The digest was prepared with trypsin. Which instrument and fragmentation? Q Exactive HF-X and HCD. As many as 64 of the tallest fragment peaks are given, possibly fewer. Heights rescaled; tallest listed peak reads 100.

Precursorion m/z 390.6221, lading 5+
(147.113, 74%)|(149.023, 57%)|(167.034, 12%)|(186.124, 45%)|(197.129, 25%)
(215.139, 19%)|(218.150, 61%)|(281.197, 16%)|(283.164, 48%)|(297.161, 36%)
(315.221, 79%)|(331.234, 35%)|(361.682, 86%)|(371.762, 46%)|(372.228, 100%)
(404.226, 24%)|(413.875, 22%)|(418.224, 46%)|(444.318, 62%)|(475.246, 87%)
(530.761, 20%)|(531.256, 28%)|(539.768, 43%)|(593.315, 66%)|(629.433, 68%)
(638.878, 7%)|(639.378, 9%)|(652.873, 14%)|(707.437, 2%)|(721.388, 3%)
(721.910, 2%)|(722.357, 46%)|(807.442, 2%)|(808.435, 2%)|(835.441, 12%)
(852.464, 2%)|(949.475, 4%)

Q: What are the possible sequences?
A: AERVHELNEEIGKLLAK [0.99]

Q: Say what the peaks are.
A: 147.113 y1, 186.124 int GK, 218.150 y2, 297.161 b5^2+, 315.221 y6^2+, 331.234 y3, 361.682 b6^2+, 371.762 y7^2+, 418.224 b7^2+, 444.318 y4, 475.246 b8^2+, 530.761 b9-H2O^2+, 531.256 b9-NH3^2+, 539.768 b9^2+, 593.315 b5, 629.433 y6, 722.357 b6, 807.442 a7, 835.441 b7, 949.475 b8

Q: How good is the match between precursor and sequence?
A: Theoretical m/z = 390.6221, thus error = 0.0 ppm.